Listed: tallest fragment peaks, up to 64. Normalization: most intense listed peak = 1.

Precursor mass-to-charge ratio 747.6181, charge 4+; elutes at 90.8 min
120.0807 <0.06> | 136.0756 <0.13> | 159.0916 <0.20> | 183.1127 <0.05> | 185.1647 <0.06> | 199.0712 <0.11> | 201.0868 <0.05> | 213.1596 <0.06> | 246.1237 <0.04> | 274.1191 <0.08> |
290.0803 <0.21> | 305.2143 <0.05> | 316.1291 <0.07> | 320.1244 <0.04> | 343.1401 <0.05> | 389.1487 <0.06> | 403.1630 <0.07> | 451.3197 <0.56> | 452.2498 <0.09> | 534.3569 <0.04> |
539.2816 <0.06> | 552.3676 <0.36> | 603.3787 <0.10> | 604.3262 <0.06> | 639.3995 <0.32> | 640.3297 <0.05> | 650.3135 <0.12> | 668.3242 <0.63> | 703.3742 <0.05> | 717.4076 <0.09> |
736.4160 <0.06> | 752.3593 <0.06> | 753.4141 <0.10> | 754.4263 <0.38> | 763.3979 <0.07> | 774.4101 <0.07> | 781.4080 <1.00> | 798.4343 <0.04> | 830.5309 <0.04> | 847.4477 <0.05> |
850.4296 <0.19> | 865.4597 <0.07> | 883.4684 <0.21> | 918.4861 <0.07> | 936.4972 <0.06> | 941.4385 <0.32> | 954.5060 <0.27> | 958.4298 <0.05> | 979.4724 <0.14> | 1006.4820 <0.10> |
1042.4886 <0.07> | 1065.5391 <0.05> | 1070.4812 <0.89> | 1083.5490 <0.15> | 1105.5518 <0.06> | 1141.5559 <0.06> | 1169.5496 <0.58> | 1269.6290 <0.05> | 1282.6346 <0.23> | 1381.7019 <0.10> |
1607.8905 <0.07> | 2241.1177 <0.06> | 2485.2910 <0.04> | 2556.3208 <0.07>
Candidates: {"[TMTpro]-M[Oxidation]SEIC[Carbamidomethyl]EVLVYSSWEAEDSTK[TMTpro]": "99%"}
Formula: C117[13C]14H205N25[15N]4O45S2
Calculated monoisotopic mass: 2986.4437 Da
Precursor error: -0.1 ppm
Share of listed intensity explained: 86%
Residues the ladder does not order: Y10-S12
Peaks accounted for:
  136.0756 Y immonium
  159.0916 W immonium
  185.1647 int. VL-28
  201.0868 int. EA
  213.1596 int. VL
  246.1237 int. SW-28
  274.1191 int. SW
  290.0803 int. C[Carbamidomethyl]E
  305.2143 cleaved tag
  316.1291 int. WE
  389.1487 int. C[Carbamidomethyl]EV
  403.1630 int. EIC[Carbamidomethyl]
  451.3197 y1
  452.2498 b1
  534.3569 y2-18
  539.2816 b2
  552.3676 y2
  604.3262 b3-64
  639.3995 y3
  640.3297 a3
  650.3135 b3-18
  668.3242 b3
  717.4076 b4-64
  736.4160 y4-18
  753.4141 a4
  754.4263 y4
  763.3979 b4-18
  781.4080 b4
  865.4597 y5-18
  883.4684 y5
  936.4972 y6-18
  941.4385 b5
  954.5060 y6
  1006.4820 b6-64
  1042.4886 a6
  1065.5391 y7-18
  1070.4812 b6
  1083.5490 y7
  1105.5518 b7-64
  1141.5559 a7
  1169.5496 b7
  1269.6290 y8
  1282.6346 b8
  1381.7019 b9

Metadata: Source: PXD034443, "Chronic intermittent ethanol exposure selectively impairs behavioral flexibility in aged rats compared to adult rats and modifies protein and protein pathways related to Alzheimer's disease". The sample material stems from Rattus norvegicus. The sample: material: hippocampus; time: young adult (8 weeks old at start); tmt mix: ethanol gavage and water gavage rats; fraction: 18. Digestion protease: trypsin. The mass spectrometer used for acquisition was Q Exactive HF.